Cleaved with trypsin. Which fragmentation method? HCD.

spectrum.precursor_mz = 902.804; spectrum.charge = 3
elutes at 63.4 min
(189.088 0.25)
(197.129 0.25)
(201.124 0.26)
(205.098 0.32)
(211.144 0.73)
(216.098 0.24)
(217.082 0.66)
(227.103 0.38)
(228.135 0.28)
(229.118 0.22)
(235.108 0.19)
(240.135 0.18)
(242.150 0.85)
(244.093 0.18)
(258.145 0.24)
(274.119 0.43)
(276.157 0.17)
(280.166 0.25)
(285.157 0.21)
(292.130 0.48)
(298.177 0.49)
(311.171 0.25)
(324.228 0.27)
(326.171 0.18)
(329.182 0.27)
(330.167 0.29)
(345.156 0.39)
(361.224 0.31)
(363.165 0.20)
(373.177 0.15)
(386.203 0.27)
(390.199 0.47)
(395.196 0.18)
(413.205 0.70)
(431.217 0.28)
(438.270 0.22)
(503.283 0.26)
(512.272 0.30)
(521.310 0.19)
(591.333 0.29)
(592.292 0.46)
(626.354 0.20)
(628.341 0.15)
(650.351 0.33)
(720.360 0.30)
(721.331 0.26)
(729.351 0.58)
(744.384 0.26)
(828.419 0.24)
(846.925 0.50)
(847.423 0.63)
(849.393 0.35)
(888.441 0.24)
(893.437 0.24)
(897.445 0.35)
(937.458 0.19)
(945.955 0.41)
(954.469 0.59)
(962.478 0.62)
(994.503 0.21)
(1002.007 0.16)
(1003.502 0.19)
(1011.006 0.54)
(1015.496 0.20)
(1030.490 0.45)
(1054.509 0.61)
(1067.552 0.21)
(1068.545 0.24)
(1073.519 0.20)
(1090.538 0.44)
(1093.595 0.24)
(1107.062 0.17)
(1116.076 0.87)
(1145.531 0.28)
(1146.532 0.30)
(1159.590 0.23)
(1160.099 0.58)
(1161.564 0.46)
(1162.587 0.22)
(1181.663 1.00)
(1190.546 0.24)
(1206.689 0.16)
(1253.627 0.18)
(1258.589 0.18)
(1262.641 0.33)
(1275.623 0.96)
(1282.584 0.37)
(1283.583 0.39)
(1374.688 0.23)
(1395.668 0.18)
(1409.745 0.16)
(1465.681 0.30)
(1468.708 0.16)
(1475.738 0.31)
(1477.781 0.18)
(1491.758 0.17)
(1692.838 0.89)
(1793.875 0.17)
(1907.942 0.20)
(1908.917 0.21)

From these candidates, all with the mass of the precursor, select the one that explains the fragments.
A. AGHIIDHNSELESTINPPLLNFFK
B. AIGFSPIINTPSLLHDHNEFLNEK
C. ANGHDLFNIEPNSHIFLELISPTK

Candidate B.

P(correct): 99%
Assigned peaks: 276.157: y2; 390.199: y3; 503.283: y4; 650.351: y5; 893.437: y7; 1030.490: y8; 1145.531: y9; 1282.584: y10; 1395.668: y11; 1692.838: y14; 846.925: y14++; 1793.875: y15; 897.445: y15++; 1907.942: y16; 954.469: y16++; 1011.006: y17++; 1067.552: y18++; 1116.076: y19++; 1159.590: y20++; 242.150: b3; 258.145: y2-H2O; 373.177: y3-NH3; 888.441: y15-H2O++; 945.955: y16-NH3++; 1002.007: y17-H2O++; 1107.062: y19-H2O++; 1093.595: b11-H2O; 274.119: int GFS-H2O; 280.166: int SPI-H2O; 292.130: int GFS; 298.177: int SPI; 311.171: int INT-H2O; 324.228: int PII; 329.182: int INT; 438.270: int PIIN; 847.423: y14++ iso1; 1146.532: y9 iso1; 1160.099: y20++ iso1; 1283.583: y10 iso1